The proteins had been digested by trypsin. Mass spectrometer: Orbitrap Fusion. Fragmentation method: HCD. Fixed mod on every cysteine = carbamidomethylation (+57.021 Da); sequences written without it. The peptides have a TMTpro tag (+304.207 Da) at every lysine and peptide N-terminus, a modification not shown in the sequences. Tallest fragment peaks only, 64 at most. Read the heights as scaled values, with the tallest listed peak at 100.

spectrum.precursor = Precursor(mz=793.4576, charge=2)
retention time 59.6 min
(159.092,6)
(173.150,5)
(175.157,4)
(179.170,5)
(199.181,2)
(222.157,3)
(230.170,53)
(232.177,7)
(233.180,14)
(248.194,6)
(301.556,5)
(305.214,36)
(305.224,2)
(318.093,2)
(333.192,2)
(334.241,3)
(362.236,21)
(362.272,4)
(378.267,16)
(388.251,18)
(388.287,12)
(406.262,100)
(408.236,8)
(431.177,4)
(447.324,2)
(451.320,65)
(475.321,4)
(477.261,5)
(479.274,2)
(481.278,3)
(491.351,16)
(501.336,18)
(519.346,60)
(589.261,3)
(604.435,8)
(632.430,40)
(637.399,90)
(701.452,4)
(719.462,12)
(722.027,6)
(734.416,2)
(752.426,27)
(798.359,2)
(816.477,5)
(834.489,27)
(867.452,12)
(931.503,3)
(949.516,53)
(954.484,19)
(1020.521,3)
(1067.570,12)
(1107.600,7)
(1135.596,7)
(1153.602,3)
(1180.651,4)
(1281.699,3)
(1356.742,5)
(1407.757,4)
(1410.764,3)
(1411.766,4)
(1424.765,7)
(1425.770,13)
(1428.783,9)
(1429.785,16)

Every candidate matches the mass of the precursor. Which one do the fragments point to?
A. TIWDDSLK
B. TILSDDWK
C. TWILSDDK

B, sequence TILSDDWK.

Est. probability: 0.99
What each peak is: 451.32 y1, 637.40 y2, 752.43 y3, 867.45 y4, 954.48 y5, 1067.57 y6, 1180.65 y7, 406.26 b1, 519.35 b2, 632.43 b3, 719.46 b4, 834.49 b5, 949.52 b6, 1135.60 b7, 734.42 y3-H2O, 501.34 b2-H2O, 701.45 b4-H2O, 816.48 b5-H2O, 931.50 b6-H2O, 378.27 a1, 491.35 a2, 604.44 a3, 1107.60 a7, 318.09 int SDD, 431.18 int LSDD, 159.09 immonium W, 305.21 whole tag